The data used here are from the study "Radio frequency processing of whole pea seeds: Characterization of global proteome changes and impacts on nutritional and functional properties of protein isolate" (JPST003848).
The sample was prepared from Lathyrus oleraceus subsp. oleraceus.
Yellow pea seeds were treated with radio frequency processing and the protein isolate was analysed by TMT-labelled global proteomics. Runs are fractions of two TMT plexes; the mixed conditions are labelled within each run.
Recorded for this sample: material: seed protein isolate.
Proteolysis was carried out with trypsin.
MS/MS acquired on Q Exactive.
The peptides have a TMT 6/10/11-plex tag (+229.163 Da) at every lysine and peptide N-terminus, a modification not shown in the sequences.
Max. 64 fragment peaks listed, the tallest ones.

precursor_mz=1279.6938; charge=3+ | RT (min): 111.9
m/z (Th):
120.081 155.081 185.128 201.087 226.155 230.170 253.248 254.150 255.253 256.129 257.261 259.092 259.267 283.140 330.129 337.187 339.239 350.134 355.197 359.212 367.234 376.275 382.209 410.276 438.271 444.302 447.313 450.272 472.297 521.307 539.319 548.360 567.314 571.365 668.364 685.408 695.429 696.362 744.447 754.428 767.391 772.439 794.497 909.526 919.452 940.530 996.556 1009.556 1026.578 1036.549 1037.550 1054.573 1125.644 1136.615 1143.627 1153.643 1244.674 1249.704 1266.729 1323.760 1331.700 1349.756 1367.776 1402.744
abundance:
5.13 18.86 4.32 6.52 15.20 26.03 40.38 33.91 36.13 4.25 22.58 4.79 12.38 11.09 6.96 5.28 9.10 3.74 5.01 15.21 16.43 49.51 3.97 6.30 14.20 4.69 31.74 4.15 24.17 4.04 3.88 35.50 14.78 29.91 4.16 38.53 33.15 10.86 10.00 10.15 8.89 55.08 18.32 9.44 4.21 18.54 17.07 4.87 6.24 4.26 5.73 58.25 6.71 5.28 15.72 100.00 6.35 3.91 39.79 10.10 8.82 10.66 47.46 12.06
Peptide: ELVNSPANVLTPGVLAEEASTIASTFSDVFTAK (prob. 0.99)
Chemical formula: C166[13C]8H280N38[15N]2O56
Calculated mass: 3836.0501 Da
Mass error: +2.5 ppm
Protein match: Leucine aminopeptidase 1 (KIW84_010593, A0A9D4YLM9)
Residues: 259-291
Organism: Pisum sativum
Measured neutral mass: 3836.060 Da
Peak annotations: imm. F at 120.081, internal PG at 155.081, internal LA at 185.128, internal AE at 201.087, whole tag at 230.170, internal PGV at 254.150, internal SPA at 256.129, internal EE at 259.092, internal PAN at 283.140, internal AEE at 330.129, internal FSD at 350.134, internal TPGV at 355.197, b1 at 359.212, internal PGVL at 367.234, y1 at 376.275, internal PANV at 382.209, internal PGVLA at 438.271, a2 at 444.302, y2 at 447.313, b2 at 472.297, y3 at 548.360, internal PGVLAE at 567.314, b3 at 571.365, b4 at 685.408, y4 at 695.429, a5 at 744.447, b5-H2O at 754.428, b5 at 772.439, y5 at 794.497, y6 at 909.526, b7 at 940.530, y7 at 996.556, a8 at 1026.578, b8-NH3 at 1037.550, b8 at 1054.573, a9 at 1125.644, b9-NH3 at 1136.615, y8 at 1143.627, b9 at 1153.643, y9 at 1244.674, b10-NH3 at 1249.704, b10 at 1266.729, y10 at 1331.700, b11-H2O at 1349.756, b11 at 1367.776, y11 at 1402.744